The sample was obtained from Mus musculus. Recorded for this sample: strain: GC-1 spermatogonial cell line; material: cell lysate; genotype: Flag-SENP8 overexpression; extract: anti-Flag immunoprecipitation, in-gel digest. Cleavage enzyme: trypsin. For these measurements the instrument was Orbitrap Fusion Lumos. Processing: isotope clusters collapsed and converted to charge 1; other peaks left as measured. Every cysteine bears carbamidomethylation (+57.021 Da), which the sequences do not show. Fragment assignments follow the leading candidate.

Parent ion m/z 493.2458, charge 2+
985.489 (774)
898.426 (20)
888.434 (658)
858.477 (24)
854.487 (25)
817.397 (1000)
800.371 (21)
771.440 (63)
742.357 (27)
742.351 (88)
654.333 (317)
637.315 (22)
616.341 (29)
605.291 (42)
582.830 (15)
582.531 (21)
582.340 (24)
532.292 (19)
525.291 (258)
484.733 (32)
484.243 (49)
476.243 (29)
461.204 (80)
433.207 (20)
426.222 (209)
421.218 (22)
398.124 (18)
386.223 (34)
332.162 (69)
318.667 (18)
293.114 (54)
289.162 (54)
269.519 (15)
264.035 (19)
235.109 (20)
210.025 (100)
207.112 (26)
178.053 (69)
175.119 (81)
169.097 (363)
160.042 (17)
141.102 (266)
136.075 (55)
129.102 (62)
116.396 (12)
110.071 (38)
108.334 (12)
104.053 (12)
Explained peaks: imm H 110.071 | imm Y 136.075 | a2 141.102 | b2 169.097 | y1 175.119 | internal AY-CO 207.112 | internal AY 235.109 | y2 289.162 | internal YE 293.114 | y5-H2O++ 318.667 | b3 332.162 | y3 426.222 | a4 433.207 | b4 461.204 | precursor-H2O++ 484.243 | precursor-NH3++ 484.733 | y4 525.291 | y5 654.333 | y6-NH3 800.371 | y6 817.397 | y7 888.434 | precursor 985.489
Possible sequences:
#1 PAYEVHNR - very strong
Mods: none | Elemental formula: C43H64N14O13 | Monoisotopic mass: 984.4777 Da | Error: -0.7 ppm | Share of listed intensity explained: 84% | Protein's organism: Mus musculus | Precursor neutral mass: 984.477 Da | Peptide ends: one end was not made by the enzyme | Order not shown by the fragments: none